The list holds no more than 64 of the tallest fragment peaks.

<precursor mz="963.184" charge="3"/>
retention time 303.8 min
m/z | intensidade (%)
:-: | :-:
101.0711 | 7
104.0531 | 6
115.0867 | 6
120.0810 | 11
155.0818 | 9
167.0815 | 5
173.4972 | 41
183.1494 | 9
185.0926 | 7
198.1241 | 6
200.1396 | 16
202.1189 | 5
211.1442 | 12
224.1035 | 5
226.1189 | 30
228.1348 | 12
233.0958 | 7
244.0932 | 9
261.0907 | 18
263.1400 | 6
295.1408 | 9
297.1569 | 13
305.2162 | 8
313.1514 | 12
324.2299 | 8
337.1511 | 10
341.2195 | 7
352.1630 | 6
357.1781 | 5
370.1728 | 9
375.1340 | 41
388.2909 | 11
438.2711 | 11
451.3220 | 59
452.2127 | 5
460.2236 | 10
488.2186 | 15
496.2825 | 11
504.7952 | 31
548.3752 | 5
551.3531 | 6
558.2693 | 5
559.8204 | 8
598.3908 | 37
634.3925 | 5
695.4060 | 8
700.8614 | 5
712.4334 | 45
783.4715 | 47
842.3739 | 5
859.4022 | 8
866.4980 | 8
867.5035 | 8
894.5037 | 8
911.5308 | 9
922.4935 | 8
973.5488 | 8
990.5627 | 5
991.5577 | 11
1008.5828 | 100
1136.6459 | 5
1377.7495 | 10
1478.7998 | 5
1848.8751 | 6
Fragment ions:
Q immonium: 101.0711
M immonium: 104.0531
F immonium: 120.0810
internal GP: 155.0818
internal PS-H2O: 167.0815
internal PL-CO: 183.1494
internal PS: 185.0926
internal QP-CO: 198.1241
internal NI-CO: 200.1396
internal PL: 211.1442
internal QP: 226.1189
internal NI: 228.1348
a2: 233.0958
internal EN: 244.0932
b2: 261.0907
internal PSQ-H2O: 295.1408
internal PQA: 297.1569
intact tag: 305.2162
internal PSQ: 313.1514
internal PLL: 324.2299
internal NIL: 341.2195
internal ENI: 357.1781
internal GPSQ: 370.1728
b3: 375.1340
internal NPLL: 438.2711
y1: 451.3220
a4: 460.2236
b4: 488.2186
y6-NH3++: 496.2825
y6++: 504.7952
internal PLLNL: 551.3531
internal PQANF: 558.2693
y2: 598.3908
y3-NH3: 695.4060
y3: 712.4334
y4: 783.4715
b8-NH3: 842.3739
b8: 859.4022
y5-NH3: 894.5037
y5: 911.5308
y6-NH3: 991.5577
y6: 1008.5828
y7: 1136.6459
y10: 1377.7495
y11: 1478.7998
ID: MENILSGNPLLNLTGPSQPQANFK(tmtpro) (confidence 99%)
Mods: a TMTpro tag on K24
Molecular formula: C121[13C]7H208N32[15N]2O39S
Calculated monoisotopic mass: 2886.5234 Da
Explained intensity: 82%
Protein: Spliceosome-associated protein CWC15 homolog (Cwc15, Q9JHS9)
Residues: 160-183
Taxon: Mus musculus
Order taken from the database: M1-E2, L5-N8, P9-L13, G15-S17

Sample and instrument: The specimen is from Mus musculus. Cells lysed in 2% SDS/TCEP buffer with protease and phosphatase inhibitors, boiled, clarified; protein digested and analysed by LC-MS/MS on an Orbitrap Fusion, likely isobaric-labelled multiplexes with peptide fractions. The protease here was trypsin. Instrument: Orbitrap Fusion (fragmentation by HCD).